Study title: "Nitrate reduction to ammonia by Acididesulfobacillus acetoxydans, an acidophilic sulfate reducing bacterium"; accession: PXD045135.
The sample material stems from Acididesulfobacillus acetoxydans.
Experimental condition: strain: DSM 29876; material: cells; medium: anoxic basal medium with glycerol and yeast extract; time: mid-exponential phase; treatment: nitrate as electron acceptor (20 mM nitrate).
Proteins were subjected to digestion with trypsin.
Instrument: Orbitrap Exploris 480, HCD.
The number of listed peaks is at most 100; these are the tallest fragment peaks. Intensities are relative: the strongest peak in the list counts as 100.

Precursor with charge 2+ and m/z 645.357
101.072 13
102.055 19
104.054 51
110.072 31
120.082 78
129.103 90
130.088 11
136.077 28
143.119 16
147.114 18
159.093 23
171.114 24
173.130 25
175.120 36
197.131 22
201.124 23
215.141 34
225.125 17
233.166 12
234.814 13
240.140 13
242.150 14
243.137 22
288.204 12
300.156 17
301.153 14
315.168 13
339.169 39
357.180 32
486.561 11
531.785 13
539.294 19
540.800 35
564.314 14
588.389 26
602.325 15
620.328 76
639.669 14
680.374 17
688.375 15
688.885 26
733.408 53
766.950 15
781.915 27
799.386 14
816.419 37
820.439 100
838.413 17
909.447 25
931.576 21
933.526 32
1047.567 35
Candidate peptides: {"ELNLSIGGMSLR": "90%"}
Molecular formula: C54H96N16O18S
Monoisotopic mass: 1288.6809 Da
Explained intensity: 42%
Backbone bonds with an ion: 7 of 11
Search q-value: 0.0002
Source protein: Metallo-beta-lactamase superfamily (DEACI_1903, A0A8S0W7X5)
Residues the ladder does not order: E1-L2, G7-S10
Ion assignments:
102.055: a1
104.054: imm(M)
175.120: y1
215.141: a2
225.125: b2-H2O
243.137: b2
288.204: y2
315.168: int. NLS
339.169: b3-H2O
357.180: b3
539.294: b5-H2O
620.328: y6
733.408: y7
820.439: y8
933.526: y9
1047.567: y10